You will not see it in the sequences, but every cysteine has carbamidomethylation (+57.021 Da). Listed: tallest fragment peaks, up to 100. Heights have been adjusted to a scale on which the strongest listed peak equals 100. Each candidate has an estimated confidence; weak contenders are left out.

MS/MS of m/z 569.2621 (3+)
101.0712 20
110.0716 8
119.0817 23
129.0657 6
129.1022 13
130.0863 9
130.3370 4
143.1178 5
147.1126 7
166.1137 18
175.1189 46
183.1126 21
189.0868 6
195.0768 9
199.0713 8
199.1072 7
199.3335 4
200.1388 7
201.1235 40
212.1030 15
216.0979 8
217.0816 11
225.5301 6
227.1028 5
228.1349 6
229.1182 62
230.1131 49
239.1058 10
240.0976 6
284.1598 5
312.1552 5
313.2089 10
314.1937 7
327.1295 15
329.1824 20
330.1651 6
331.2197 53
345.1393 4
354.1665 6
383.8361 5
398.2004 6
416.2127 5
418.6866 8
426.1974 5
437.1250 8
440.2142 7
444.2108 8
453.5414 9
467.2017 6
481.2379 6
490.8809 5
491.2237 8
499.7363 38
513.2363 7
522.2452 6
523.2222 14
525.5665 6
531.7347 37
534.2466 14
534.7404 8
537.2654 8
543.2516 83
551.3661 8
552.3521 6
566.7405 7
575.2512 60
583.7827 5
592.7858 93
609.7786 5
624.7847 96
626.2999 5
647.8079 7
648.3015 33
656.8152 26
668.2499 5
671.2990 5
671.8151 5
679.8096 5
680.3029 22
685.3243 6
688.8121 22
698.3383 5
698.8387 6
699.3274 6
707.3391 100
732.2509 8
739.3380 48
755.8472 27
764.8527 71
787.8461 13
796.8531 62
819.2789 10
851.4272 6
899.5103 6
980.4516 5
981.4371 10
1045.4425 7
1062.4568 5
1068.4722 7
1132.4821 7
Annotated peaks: 707.3391 [y12-CH4SO++], 624.7847 [y10++], 592.7858 [y10-CH4SO++], 543.2516 [y9-CH4SO++], 764.8527 [y13-CH4SO++], 229.1182 [b2], 796.8531 [y13++], 575.2512 [y9++], 331.2197 [y2], 230.1131 [TQ internal], 739.3380 [y12++], 175.1189 [y1], 201.1235 [a2], 499.7363 [y8-CH4SO++], 531.7347 [y8++], 656.8152 [y11-CH4SO++], 680.3029 [y11-NH3++], 688.8121 [y11++], 101.0712 [immonium Q], 329.1824 [TQV internal], 166.1137 [y2++], 212.1030 [TQ-H2O internal], 327.1295 [DTQ-H2O internal], 523.2222 [y8-NH3++], 787.8461 [y13-H2O++], 217.0816 [DT internal], 313.2089 [y2-H2O], 418.6866 [y6++], 444.2108 [DTQV internal], 199.0713 [DT-H2O internal], 732.2509 [PEEM[Oxidation]ND internal], 200.1388 [QV-CO internal], 566.7405 [y9-NH3++], 199.1072 [PE-CO internal], 1045.4425 [y8-NH3], 440.2142 [b4-H2O], 314.1937 [y2-NH3], 330.1651 [b3], 189.0868 [DT-CO internal], 354.1665 [y5++], 228.1349 [QV internal], 227.1028 [PE internal], 284.1598 [VSP internal], 312.1552 [b3-H2O], 679.8096 [y11-H2O++], 416.2127 [TQVS internal], 1062.4568 [y8], 345.1393 [DTQ internal]
Proposed sequence: IDTQVSPEEM[Oxidation]NDRR
Certainty: 90%
Alternatives: none
PTMs: oxidation on M10
Molecular formula: C67H112N22O28S
Mass error: -5.4 ppm
Matched intensity: 75%
Bond coverage: 10 of 13
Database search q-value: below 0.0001
Order not fixed by the main ion series: P7-E8, M10-D12

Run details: Sample conditions: organism: Arabidopsis thaliana; strain: Col-0; material: purified chloroplasts from rosette leaves; time: about 9 weeks after sowing; medium: potting mix, short day (10 h light); extract: PreOmics iST lysis, S-trap tryptic digest. The enzyme used for digestion was trypsin. Precursors were fragmented using HCD; instrument: Q Exactive HF.